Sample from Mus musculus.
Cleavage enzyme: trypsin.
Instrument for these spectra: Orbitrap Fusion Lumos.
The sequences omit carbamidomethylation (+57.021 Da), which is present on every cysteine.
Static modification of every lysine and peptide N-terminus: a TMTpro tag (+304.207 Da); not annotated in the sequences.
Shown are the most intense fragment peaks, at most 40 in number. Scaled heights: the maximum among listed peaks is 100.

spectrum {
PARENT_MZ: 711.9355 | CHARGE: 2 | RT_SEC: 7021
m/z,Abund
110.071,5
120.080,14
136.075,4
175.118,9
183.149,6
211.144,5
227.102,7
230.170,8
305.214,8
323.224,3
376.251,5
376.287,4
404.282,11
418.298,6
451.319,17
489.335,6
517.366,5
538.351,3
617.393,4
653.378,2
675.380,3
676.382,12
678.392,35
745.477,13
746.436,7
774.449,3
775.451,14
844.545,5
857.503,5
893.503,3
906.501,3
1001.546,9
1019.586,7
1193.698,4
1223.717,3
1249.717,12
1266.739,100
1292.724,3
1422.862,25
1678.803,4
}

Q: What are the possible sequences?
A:
- VLLDVFTGVR	99%

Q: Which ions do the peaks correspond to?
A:
- y1, 175.118
- y6, 678.392
- y8, 906.501
- y9, 1019.586
- b1, 404.282
- b2, 517.366
- b4, 745.477
- b5, 844.545
- a1, 376.287
- prec, 1422.862
- immonium F, 120.080
- whole tag, 305.214
Probable co-eluting peptide: AIQEFQTLFVDSK, 3+, precursor 712.07. Ions: y1 451.319, b2 489.335, y2 538.351, b3 617.393, y3 653.378, b4 746.436, b5 893.503